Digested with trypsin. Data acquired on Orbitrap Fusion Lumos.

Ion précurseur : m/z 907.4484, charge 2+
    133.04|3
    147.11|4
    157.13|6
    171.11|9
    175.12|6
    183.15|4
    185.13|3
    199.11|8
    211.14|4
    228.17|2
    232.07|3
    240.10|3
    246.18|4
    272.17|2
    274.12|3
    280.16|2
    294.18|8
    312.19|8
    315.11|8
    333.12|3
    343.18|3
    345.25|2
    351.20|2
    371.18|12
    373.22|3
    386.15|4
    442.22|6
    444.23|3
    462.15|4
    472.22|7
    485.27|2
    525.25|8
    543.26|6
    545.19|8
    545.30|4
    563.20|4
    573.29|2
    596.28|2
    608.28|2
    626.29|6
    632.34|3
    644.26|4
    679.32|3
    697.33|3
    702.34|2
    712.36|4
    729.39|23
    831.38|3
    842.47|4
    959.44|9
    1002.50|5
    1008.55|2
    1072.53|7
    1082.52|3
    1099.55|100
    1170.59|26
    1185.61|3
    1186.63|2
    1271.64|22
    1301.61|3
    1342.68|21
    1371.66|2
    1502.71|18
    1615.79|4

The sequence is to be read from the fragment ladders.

The neutral mass of the precursor (m/z 907.4484, 2+) is 1812.882 Da.

Take water plus a proton (19.018) as the start and read the y series from the C-terminus:
y1 175.12: +156.10 = R
y? 545.30: +370.18 = a gap that this step does not resolve
y? 632.34: +87.04 = S
y? 729.39: +97.05 = P
y? 842.47: +113.08 = L/I
y? 1002.50: +160.03 = C(+57.02)
y? 1099.55: +97.05 = P
y? 1170.59: +71.04 = A
y? 1271.64: +101.05 = T
y? 1342.68: +71.04 = A
y? 1502.71: +160.03 = C(+57.02)
y? 1615.79: +113.08 = L/I
End of the y ladder to MH+: 198.10 = perhaps P + T (order unknown)

b ladder, read from the N-terminal end, beginning with a proton (1.007):
b2 199.11: +198.10 = perhaps P + T (order unknown)
b3 312.19: +113.08 = L/I
b4 472.22: +160.03 = C(+57.02)
b5 543.26: +71.04 = A

That gives <gap 198.10>LC(cam)ATAPC(cam)LPS<gap 370.18>R; these steps do not settle the rest. Leu and Ile weigh the same, so both are written L.

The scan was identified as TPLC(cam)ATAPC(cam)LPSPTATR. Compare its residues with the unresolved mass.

198.10: TP, 198.100 by calculation
370.18: PTAT, 370.185 by calculation
The whole peptide comes to 1812.886 Da, against 1812.882 measured.

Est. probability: 0.99
What each peak is: 133.04: imm C(cam), 171.11: a2, 175.12: y1, 183.15: int. PL-CO, 199.11: b2, 211.14: int. PL, 232.07: int. C(cam)A, 274.12: int. LC(cam), 294.18: b3-H2O, 312.19: b3, 371.18: int. PLC(cam), 444.23: a4, 472.22: b4, 525.25: b5-H2O, 543.26: b5, 545.30: y5, 626.29: b6-H2O, 632.34: y6, 697.33: b7-H2O, 712.36: y7-NH3, 729.39: y7, 842.47: y8, 1002.50: y9, 1082.52: y10-NH3, 1099.55: y10, 1170.59: y11, 1271.64: y12, 1342.68: y13, 1502.71: y14, 1615.79: y15